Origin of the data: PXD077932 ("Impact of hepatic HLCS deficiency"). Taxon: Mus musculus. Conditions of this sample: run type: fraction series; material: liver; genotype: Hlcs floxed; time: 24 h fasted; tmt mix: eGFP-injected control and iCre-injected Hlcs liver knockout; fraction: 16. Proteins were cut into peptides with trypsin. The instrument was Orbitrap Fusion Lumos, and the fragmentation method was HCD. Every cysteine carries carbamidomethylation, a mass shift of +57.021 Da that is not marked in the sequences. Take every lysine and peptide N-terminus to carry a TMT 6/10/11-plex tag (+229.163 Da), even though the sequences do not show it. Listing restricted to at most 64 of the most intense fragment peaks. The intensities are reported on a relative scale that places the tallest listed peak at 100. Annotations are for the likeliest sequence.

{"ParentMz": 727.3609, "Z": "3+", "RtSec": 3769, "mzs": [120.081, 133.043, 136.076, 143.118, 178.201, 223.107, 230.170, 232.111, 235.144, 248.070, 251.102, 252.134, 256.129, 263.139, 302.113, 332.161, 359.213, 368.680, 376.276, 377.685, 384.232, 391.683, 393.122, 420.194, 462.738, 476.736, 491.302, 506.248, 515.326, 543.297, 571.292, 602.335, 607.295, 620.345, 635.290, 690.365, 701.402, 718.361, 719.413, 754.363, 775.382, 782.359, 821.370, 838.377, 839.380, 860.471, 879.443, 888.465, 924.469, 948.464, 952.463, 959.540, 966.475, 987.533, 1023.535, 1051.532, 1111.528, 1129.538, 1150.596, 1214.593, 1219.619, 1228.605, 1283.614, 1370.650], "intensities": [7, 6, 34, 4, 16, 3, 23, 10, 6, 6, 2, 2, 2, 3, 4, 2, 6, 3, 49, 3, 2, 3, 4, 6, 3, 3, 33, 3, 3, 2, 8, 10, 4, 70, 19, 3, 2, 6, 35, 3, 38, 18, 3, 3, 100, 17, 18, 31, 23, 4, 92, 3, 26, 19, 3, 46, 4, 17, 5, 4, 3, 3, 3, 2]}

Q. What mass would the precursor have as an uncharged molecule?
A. First m/z − 1.00728, then × 3: 2179.061 Da.

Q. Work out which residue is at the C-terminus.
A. Lysine (K).

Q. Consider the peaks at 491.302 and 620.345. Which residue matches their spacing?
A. Gap 129.043: glutamate (E), residue mass 129.043.

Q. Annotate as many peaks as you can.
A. 376.276 [y1], 491.302 [y2], 620.345 [y3], 719.413 [y4], 879.443 [y5], 966.475 [y6], 1129.538 [y7], 1228.605 [y8], 359.213 [b1], 506.248 [b2], 635.290 [b3], 782.359 [b4], 839.380 [b5], 952.463 [b6], 1051.532 [b7], 1214.593 [b8], 602.335 [y3-18], 701.402 [y4-18], 948.464 [y6-18], 1111.528 [y7-18], 571.292 [b3-64], 718.361 [b4-64], 775.382 [b5-64], 821.370 [b5-18], 888.465 [b6-64], 987.533 [b7-64], 1150.596 [b8-64], 1283.614 [b9-18], 607.295 [a3], 754.363 [a4], 924.469 [a6], 1023.535 [a7], 223.107 [internal YS-28], 235.144 [internal VY-28], 248.070 [internal SC], 251.102 [internal YS], 263.139 [internal VY], 120.081 [imm. F], 133.043 [imm. C(cam)], 136.076 [imm. Y], 230.170 [intact tag]

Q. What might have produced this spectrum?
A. EM(+15.99)EFGIVYSCVEDK, probability 99%

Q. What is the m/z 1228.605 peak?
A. Ion: y8. m/z: 1228.605. Corresponds to the last 8 residues (VYSCVEDK), charge 1+.